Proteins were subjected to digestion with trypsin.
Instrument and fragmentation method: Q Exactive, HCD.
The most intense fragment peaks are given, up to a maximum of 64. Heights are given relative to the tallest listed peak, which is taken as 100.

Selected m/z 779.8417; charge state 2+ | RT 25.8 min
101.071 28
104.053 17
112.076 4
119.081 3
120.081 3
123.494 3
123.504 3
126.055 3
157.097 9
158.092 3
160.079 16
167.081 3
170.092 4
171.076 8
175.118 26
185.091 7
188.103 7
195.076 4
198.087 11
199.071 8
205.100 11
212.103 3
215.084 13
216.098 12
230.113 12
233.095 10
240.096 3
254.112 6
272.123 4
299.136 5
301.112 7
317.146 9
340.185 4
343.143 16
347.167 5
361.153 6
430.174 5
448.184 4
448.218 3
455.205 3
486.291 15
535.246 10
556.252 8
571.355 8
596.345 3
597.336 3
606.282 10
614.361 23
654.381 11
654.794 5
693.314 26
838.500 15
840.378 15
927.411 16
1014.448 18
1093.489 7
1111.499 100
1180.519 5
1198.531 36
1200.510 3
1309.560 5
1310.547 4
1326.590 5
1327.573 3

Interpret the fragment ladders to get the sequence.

For precursor m/z 779.8417 and charge 2+: neutral mass 1557.669 Da.

y series (read from the C-terminus; start 19.018, water plus a proton):
y1 175.118: +156.100 = R
y3 347.167: +172.049 = tentatively D + G, order unknown
y4 448.218: +101.051 = T
y5 535.246: +87.028 = S
y6 606.282: +71.036 = A
y7 693.314: +87.032 = S
y8 840.378: +147.064 = F
y9 927.411: +87.033 = S
y10 1014.448: +87.037 = S
y11 1111.499: +97.051 = P
y12 1198.531: +87.032 = S
y13 1326.590: +128.059 = Q
The whole peptide (MH+) lies 232.09 above the last y ion, matching tentatively M + T, order unknown

b series, read from the N-terminus, beginning at a proton (1.007):
b2 233.095: +232.088 = tentatively M + T, order unknown
b3 361.153: +128.058 = Q
b4 448.184: +87.031 = S

These steps get as far as [gap 232.088]QSPSSFSAST[gap 172.049]R, leaving the gaps open.

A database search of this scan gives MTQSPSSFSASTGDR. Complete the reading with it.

Gap 232.088 -> MT (232.088)
Gap 172.049 -> GD (172.048)
Calculated mass 1557.673 Da; observed 1557.669 Da.

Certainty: 0.99
Peak labels: 175.118 (y1); 347.167 (y3); 448.218 (y4); 535.246 (y5); 606.282 (y6); 693.314 (y7); 840.378 (y8); 927.411 (y9); 1014.448 (y10); 1111.499 (y11); 556.252 (y11^2+); 1198.531 (y12); 1326.590 (y13); 233.095 (b2); 361.153 (b3); 448.184 (b4); 158.092 (y1-NH3); 455.205 (y9-H2O^2+); 1093.489 (y11-H2O); 1180.519 (y12-H2O); 1309.560 (y13-NH3); 654.794 (y13-H2O^2+); 215.084 (b2-H2O); 343.143 (b3-H2O); 430.174 (b4-H2O); 205.100 (a2); 157.097 (int. SP-CO); 167.081 (int. SP-H2O); 185.091 (int. SP); 188.103 (int. QS-CO); 198.087 (int. QS-H2O); 212.103 (int. TQ-H2O); 216.098 (int. QS); 230.113 (int. TQ); 254.112 (int. SPS-H2O); 272.123 (int. SPS); 299.136 (int. TQS-H2O); 317.146 (int. TQS); 101.071 (Imm-Q); 104.053 (Imm-M); 120.081 (Imm-F)